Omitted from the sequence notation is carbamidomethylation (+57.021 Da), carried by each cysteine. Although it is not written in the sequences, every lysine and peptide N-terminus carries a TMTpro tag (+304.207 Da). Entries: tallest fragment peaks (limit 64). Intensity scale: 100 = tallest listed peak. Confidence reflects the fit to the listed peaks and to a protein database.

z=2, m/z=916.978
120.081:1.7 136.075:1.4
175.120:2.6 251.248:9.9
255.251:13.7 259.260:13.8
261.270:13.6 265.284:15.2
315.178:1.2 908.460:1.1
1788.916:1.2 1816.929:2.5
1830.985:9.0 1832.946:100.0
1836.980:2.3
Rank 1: NDNTATALSYGVFR
P(correct): 0.60
Interpreted peaks: 120.081 imm(F), 136.075 imm(Y), 175.120 y1, 908.460 prec-NH3 2+, 1832.946 prec

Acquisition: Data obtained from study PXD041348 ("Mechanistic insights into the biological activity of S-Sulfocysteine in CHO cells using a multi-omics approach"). Sample: Cricetulus griseus. Conditions of this sample: run type: fraction series; strain: CHO-K1 GS; material: cells; extract: tryptic peptides, high pH reversed-phase fraction; fraction: fraction 3. The enzyme used for digestion was trypsin. Acquisition was done on timsTOF Pro.